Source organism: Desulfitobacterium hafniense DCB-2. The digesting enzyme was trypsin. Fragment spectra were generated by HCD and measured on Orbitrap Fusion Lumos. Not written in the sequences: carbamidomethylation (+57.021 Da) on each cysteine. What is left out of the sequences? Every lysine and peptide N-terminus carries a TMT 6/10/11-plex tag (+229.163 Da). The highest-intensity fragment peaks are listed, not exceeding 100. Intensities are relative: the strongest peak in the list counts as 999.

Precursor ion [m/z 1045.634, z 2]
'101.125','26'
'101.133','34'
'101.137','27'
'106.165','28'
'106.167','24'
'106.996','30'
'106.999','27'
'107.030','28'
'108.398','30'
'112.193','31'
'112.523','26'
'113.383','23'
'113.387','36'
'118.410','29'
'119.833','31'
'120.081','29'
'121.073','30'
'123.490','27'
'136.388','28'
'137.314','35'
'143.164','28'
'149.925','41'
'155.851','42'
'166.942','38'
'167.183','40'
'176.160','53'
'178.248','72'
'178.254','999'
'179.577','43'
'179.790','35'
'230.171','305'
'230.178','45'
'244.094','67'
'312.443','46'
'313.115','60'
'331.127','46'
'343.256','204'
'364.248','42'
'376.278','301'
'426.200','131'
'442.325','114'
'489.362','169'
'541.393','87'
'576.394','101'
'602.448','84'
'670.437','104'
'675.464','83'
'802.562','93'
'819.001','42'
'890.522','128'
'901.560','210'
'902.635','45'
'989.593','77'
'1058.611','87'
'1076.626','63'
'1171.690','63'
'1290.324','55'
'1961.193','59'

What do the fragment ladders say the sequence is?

The precursor appears at m/z 1045.634 with charge 2+; its neutral mass is 2089.253 Da.

The y-ion series, read from the C-terminus, with a start of 19.018 (water plus a proton):
y1 376.278: +357.260 = K(+229.16)
y2 489.362: +113.084 = L/I
y3 576.394: +87.032 = S
y4 675.464: +99.070 = V
y6 901.560: +226.096 = a gap (could be E + P, in either order)
Interval from the last y ion to the full peptide (MH+): 1188.70 = a stretch that the mass alone does not identify

b ions: N-terminus first, starting mass one proton (1.007):
b1 343.256: +342.249 = L/I with the terminal +229.16
b2 442.325: +99.069 = V
b3 541.393: +99.068 = V
b4 670.437: +129.044 = E
b6 890.522: +220.085 = a gap (could be G + Y, in either order)
b7 989.593: +99.071 = V
b8 1076.626: +87.033 = S

Across the two ladders, b 1076.626 to the complement of y 901.560: 113.08 = L/I

From these steps alone: LVVE(220.085 Da)VSL(226.096 Da)VSLK. Leu and Ile weigh the same, so both are written L.

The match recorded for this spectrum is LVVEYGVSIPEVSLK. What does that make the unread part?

YG accounts for the 220.085 gap (calc. 220.085).
PE accounts for the 226.096 gap (calc. 226.095).
The peptide's calculated mass is 2089.244 Da.

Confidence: 99%
Interpreted peaks:
y1: 376.278
y2: 489.362
y3: 576.394
y4: 675.464
y6: 901.560
b1: 343.256
b2: 442.325
b3: 541.393
b4: 670.437
b6: 890.522
b7: 989.593
b8: 1076.626
b8-18: 1058.611
b9-18: 1171.690
intact tag: 230.171